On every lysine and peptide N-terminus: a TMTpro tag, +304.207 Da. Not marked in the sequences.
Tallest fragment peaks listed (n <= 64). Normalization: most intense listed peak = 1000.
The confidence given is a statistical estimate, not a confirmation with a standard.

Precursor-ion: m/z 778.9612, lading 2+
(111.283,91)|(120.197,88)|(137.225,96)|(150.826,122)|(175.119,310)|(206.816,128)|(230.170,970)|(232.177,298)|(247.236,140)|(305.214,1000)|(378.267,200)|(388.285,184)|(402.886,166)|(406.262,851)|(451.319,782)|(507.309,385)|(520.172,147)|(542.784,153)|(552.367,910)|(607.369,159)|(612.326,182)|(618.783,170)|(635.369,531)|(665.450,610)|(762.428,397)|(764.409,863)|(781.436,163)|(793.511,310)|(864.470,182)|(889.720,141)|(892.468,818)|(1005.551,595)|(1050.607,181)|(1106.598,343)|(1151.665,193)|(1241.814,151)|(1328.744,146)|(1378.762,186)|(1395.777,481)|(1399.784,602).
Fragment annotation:
451.319	y1
552.367	y2
665.450	y3
793.511	y4
1050.607	y6
1151.665	y7
406.262	b1
507.309	b2
635.369	b3
764.409	b4
892.468	b5
1005.551	b6
1106.598	b7
378.267	a1
607.369	a3
864.470	a5
305.214	tag ion
Possible peptides:
  TTQEQLTK: near certain, 99%
PTMs: only the fixed ones
Chemical formula: C55[13C]14H119N13[15N]4O22
Monoisotopic mass: 1555.9067 Da
Mass error: +0.8 ppm
Backbone bonds with an ion: 7 of 7
Taxon: Mus musculus
Observed mass: 1555.908 Da
Order not shown by the fragments: none

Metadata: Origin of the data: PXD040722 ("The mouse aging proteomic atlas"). Source organism: Mus musculus. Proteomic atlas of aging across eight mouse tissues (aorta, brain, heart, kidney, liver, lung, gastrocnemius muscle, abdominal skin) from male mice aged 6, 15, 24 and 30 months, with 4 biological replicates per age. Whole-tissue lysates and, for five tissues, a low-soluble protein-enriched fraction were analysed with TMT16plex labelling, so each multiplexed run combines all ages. Sample conditions: strain: C57BL/6J; genotype: wild type; mixed in run: ages 6, 15, 24 and 30 months. The digesting enzyme was trypsin. Data were collected on Orbitrap Fusion Lumos.